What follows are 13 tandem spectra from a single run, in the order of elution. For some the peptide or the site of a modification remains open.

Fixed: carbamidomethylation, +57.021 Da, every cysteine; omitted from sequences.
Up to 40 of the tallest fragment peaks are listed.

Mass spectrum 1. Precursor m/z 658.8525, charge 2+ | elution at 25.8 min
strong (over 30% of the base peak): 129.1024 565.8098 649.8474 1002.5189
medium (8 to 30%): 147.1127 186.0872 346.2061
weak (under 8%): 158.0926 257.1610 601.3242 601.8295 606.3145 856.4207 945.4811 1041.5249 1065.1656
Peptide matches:
1) NAKGGDKDALAQK with an M+1 precursor	near certain, 99%
Peak assignments: y1-H2O = 129.1024, y1 = 147.1127, a2 = 158.0926, b2 = 186.0872, y2-H2O = 257.1610, y3 = 346.2061, y11^2 = 565.8098, y12^2 = 601.3242, y12^2 iso1 = 601.8295, parent-NH3^2 = 649.8474, y9 = 945.4811, y10 = 1002.5189, b11 = 1041.5249

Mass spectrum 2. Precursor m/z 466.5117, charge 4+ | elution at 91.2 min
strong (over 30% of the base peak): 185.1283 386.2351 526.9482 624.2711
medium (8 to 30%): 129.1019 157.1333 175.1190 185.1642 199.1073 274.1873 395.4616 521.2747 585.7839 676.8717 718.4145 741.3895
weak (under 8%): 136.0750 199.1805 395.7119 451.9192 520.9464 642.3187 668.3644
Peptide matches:
1) LAVPEGEGLRPTPDRVR with an M+1 precursor	very likely, 90%
Peak assignments: a2 = 157.1333, y1 = 175.1190, b2 = 185.1283, int PT = 199.1073, y2 = 274.1873, y14^4 = 395.4616, y14^4 iso1 = 395.7119, y14^3 = 526.9482, y12-NH3^2 = 668.3644, y12^2 = 676.8717, y13^2 = 741.3895

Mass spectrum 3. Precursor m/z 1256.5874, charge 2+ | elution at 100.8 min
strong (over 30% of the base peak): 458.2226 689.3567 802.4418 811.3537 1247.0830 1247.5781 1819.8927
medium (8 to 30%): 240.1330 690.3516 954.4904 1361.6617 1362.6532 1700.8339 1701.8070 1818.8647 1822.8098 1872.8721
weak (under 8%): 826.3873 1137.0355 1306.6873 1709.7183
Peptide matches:
1) HTSEALGDYCAGPNHVLPTSGTAR with an M+1 precursor	very likely, 90%
Peak assignments: y7 = 689.3567, y8 = 802.4418, b8 = 811.3537, y22^2 = 1137.0355, parent-H2O^2 = 1247.0830, parent-NH3^2 = 1247.5781, y13 = 1306.6873, y16 = 1700.8339, b16 = 1709.7183, b17 = 1822.8098, y18 = 1872.8721

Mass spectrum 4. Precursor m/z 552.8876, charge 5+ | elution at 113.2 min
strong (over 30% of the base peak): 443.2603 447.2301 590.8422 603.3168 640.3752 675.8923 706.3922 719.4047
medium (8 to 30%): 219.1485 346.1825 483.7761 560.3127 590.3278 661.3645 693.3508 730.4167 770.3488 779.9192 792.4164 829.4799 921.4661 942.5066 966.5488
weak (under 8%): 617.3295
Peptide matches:
1) KSQVFSTADDNQSAVTIHVLQGERK with an M+2 precursor	likely, 80%
2) KSQVFSTADDN(deam)QSAVTIHVLQGERK with an M+1 precursor	long shot, 5%
A deamidated peptide is hard to tell from a heavier isotope of the unmodified one.
Peak assignments, taking the likeliest candidate: b4 = 443.2603, y8^2 = 483.7761, b5 = 590.3278, y10^2 = 590.8422, y5 = 617.3295, y11^2 = 640.3752, y12^2 = 675.8923, y13^2 = 719.4047, y6 = 730.4167, y7 = 829.4799, y8 = 966.5488

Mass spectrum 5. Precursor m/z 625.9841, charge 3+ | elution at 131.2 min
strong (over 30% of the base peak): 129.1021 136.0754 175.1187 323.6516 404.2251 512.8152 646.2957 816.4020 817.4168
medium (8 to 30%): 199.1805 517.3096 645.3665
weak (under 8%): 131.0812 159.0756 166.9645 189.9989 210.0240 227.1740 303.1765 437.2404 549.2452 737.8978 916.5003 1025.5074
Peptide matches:
1) ASPDLKADYVGLPCVDR	toss-up, 40%
2) ASPDLKANYVGLPCVDR with an M+1 precursor	long shot, 35%
More than one sequence is compatible with the scan.
Peak assignments, taking the likeliest candidate: a2 = 131.0812, imm Y = 136.0754, b2 = 159.0756, y1 = 175.1187, y5^2 = 323.6516, y4 = 549.2452, y5 = 646.2957, y7 = 816.4020

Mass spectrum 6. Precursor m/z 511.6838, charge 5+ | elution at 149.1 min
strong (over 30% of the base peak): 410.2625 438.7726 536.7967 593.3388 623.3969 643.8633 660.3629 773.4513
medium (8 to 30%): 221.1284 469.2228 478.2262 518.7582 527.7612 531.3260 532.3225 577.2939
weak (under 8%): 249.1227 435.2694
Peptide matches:
1) SVSKADEHTVVITLSRPEAPFLR with an M+2 precursor	very likely, 90%
Peak assignments: y3 = 435.2694, b9-H2O^2 = 469.2228, b9^2 = 478.2262, b10-H2O^2 = 518.7582, b10^2 = 527.7612, y4 = 532.3225, y9^2 = 536.7967, b11^2 = 577.2939, y10^2 = 593.3388, y11^2 = 643.8633

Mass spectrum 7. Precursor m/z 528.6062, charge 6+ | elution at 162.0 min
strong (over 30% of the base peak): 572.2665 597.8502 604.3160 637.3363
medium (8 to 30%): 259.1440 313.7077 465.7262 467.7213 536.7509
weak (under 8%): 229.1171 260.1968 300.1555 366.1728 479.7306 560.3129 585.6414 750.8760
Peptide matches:
1) GHGLPHDPFNAIVGPRPIGWISSQDREGR with an M+1 precursor	very likely, 90%
Peak assignments: y4^2 = 259.1440, b6^2 = 300.1555, y8^2 = 467.7213, b9^2 = 479.7306, b10^2 = 536.7509, b11^2 = 572.2665, y16^3 = 604.3160, y17^3 = 637.3363, y13^2 = 750.8760

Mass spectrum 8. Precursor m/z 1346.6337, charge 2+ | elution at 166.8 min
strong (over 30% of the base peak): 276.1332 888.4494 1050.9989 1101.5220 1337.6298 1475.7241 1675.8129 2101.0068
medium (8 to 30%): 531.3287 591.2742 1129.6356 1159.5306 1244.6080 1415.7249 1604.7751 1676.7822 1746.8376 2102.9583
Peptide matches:
1) GFAVDTPEQAAEACDKIGGNEWVVK with an M+1 precursor	very likely, 90%
Peak assignments: b3 = 276.1332, y4 = 531.3287, b6 = 591.2742, y8 = 888.4494, y19^2 = 1050.9989, y20^2 = 1101.5220, y10 = 1129.6356, parent-NH3^2 = 1337.6298, y13 = 1475.7241, y14 = 1604.7751, y15 = 1675.8129, y16 = 1746.8376, y19 = 2101.0068

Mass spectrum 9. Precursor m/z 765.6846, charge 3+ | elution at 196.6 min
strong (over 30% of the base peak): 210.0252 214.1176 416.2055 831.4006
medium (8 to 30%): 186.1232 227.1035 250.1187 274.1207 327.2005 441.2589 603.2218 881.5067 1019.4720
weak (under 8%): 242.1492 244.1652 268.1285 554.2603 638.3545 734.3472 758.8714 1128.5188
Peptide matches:
1) NVLQPM(ox)GWDAFGMPAENAAMK with an M+1 precursor	very likely, 90%
Peak assignments: a2 = 186.1232, b2 = 214.1176, int LQ = 242.1492, int AAM = 274.1207, b3 = 327.2005, y8^2 = 416.2055, int PM(ox)GWD = 603.2218, y7 = 734.3472, y8 = 831.4006, y10 = 1019.4720, b10 = 1128.5188

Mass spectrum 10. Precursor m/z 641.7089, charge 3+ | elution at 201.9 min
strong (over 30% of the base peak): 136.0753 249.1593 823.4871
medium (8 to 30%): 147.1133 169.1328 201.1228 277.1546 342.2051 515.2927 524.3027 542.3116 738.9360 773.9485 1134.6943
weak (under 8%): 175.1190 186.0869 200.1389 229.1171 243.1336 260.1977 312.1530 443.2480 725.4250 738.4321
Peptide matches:
1) YIVANAGVLLTRVEYLK with an M+1 precursor	very likely, 90%
Peak assignments: imm Y = 136.0753, y1 = 147.1133, int AN = 186.0869, int VE-CO = 201.1228, int VE = 229.1171, a2 = 249.1593, y2 = 260.1977, b2 = 277.1546, y13^2 = 738.4321, y13^2 iso1 = 738.9360, y14^2 = 773.9485, y15^2 = 823.4871, y9 = 1134.6943

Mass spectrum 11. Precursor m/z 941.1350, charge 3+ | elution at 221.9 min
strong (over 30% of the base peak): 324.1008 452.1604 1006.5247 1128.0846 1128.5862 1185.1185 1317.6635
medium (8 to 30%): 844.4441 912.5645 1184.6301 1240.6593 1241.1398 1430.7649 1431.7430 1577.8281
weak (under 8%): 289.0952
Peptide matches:
1) YCQIGSVPLSHFLSSEQIEQIVER with an M+2 precursor	very likely, 85%
Peak assignments: int CQ = 289.0952, b2 = 324.1008, b3 = 452.1604, y17^2 = 1006.5247, y20^2 = 1128.0846, y20^2 iso1 = 1128.5862, y21^2 = 1184.6301, y11 = 1317.6635, y13 = 1577.8281

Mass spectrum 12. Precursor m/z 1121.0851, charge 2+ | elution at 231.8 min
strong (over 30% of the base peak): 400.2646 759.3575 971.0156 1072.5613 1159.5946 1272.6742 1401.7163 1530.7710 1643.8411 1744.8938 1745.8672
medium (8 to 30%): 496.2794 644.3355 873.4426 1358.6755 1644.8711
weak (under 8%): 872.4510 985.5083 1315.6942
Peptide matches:
1) LGEPVTLEELSSLIDEDRPK with an M+1 precursor	near certain, 99%
Peak assignments: y3 = 400.2646, b5 = 496.2794, y5 = 644.3355, y6 = 759.3575, y7 = 872.4510, y17^2 = 971.0156, y9 = 1072.5613, y10 = 1159.5946, y11 = 1272.6742, y12 = 1401.7163, y13 = 1530.7710, y14 = 1643.8411, y15 = 1744.8938

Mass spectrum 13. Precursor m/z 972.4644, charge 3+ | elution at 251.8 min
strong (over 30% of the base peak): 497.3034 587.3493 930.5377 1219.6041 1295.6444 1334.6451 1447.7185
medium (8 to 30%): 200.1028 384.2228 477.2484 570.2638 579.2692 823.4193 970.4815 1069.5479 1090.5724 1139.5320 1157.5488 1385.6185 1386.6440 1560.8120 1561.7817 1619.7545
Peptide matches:
1) DLNRAWQDASVEFSPEVFFAQAQMK with an M+1 precursor	very likely, 90%
Peak assignments: int AQ = 200.1028, y4 = 477.2484, b10-H2O^2 = 570.2638, b10^2 = 579.2692, y7 = 823.4193, y8 = 970.4815, y9 = 1069.5479, b10-H2O = 1139.5320, y11 = 1295.6444, y23-H2O^2 = 1334.6451, b14 = 1619.7545

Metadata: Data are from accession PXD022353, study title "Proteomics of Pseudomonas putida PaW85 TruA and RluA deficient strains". The sample material stems from Pseudomonas putida KT2440. The sample: strain: PaW85 (KT2440 isogenic); material: whole cells; genotype: truA deletion; medium: M9 glucose + casamino acids; time: mid-log phase. Digest: trypsin. Acquisition was done on LTQ Orbitrap XL.